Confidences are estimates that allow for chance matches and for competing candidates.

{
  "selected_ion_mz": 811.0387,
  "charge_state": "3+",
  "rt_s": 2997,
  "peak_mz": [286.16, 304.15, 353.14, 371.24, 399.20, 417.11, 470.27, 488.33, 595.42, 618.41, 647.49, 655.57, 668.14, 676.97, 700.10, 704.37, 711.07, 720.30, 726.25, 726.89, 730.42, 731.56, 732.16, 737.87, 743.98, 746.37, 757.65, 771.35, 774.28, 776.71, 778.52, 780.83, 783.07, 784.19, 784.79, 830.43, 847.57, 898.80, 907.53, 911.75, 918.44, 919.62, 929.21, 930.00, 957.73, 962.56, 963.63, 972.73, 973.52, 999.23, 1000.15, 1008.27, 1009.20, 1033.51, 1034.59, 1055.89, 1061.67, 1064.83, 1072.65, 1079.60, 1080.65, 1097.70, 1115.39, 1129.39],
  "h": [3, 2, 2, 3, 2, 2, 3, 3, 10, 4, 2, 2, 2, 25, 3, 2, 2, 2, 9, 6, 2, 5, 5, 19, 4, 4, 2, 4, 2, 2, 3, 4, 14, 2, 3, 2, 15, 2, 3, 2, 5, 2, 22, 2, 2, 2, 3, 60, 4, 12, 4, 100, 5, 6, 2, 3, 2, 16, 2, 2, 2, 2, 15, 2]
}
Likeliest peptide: SDTIASYELVYRDGDQGEEQR (firm)
Molecular formula: C101H155N29O41
Monoisotopic mass: 2430.0935 Da
Precursor mass error: +0.3 ppm
Cleavages seen: 13 of 20
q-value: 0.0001
Neutral mass: 2430.094 Da
Order taken from the database: S1-D2, T3-I4, G14-D15, G17-R21
Fragment ions:
y5	618.41
y6 +Q	746.37
y8 +GD	918.44
y9 +D	1033.51
y10^2 +R	595.42
y11^2 +Y	676.97
y12^2 +V	726.25
y13^2 +L	783.07
y14^2 +E	847.57
y15^2 +Y	929.21
y16^2 +S	972.73
y17^2 +A	1008.27
y19^2 +TI	1115.39
b5	488.33
b10	1079.60
b12^2 +YR	700.10
b13^2 +D	757.65
b16^2 +GDQ	907.53
y17-H2O^2	999.23
y19-H2O^3	737.87
b4-H2O	399.20
b5-H2O	470.27
b7-H2O	720.30
b9-H2O	962.56
y18^2 or b19^2	1064.83
y8 13C	919.62
y9 13C	1034.59
b10 13C	1080.65

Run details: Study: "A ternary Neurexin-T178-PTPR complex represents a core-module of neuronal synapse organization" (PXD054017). Organisms in this study: Mus musculus and Rattus norvegicus. Conditions of this sample: material: brain membrane fraction; treatment: affinity purification with anti-NRX1-3; method: Orbitrap Elite, CID top10. The protein sample was treated with trypsin for digestion. Fragment tolerance: 0.5 m/z.